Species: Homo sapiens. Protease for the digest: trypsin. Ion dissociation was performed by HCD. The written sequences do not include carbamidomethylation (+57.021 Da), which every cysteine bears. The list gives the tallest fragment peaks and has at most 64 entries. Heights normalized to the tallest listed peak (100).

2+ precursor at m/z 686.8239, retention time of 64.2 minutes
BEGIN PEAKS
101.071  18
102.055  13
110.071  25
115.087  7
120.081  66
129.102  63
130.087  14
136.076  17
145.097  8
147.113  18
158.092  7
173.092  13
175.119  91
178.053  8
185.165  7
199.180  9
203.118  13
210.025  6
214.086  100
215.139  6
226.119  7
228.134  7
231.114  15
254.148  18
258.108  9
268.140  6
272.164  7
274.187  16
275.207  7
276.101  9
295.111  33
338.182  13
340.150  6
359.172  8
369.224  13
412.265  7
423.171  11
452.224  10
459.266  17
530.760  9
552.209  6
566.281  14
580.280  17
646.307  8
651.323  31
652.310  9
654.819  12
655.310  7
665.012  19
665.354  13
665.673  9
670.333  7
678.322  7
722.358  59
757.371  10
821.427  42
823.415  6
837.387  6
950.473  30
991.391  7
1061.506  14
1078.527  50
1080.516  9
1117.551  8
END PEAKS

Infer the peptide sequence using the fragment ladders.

With m/z 686.8239 and charge 2+, the precursor has a neutral mass of 1371.633 Da.

The y series goes from the C-terminus, and its starting value is water plus a proton (19.018):
y1 175.119: +156.101 = R
y2 338.182: +163.063 = Y
y3 452.224: +114.042 = N
y4 580.280: +128.056 = Q
y5 651.323: +71.043 = A
y6 722.358: +71.035 = A
y7 821.427: +99.069 = V
y8 950.473: +129.046 = E
y9 1078.527: +128.054 = Q
Final y -> MH+: 294.11 = possibly F + M(+15.99), or M + Y (order not shown)

For the b series, read from the N-terminus and start from a proton (1.007):
b2 295.111: +294.104 = possibly F + M(+15.99), or M + Y (order not shown)
b3 423.171: +128.060 = Q
b4 552.209: +129.038 = E

These steps get as far as (294.104 Da)QEVAAQNYR, leaving the gaps open.

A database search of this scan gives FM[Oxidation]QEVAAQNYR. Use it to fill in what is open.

- FM[Oxidation]: calculated 294.104, observed 294.104
Whole peptide: calculated 1371.624 Da, measured 1371.633.

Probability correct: 99%
What each peak is:
* 175.12 = y1
* 120.08 = Imm-F
* 722.36 = y6
* 1078.53 = y9
* 821.43 = y7
* 295.11 = b2
* 651.32 = y5
* 950.47 = y8
* 101.07 = Imm-Q
* 136.08 = Imm-Y
* 580.28 = y4
* 231.11 = b2-CH4SO
* 1061.51 = y9-NH3
* 338.18 = y2
* 102.06 = Imm-E
* 654.82 = prec-CH4SO++
* 423.17 = b3
* 452.22 = y3
* 258.11 = int QE
* 530.76 = y9-H2O++
* 276.10 = int M[Oxidation]Q
* 359.17 = b3-CH4SO
* 158.09 = y1-NH3
* 552.21 = b4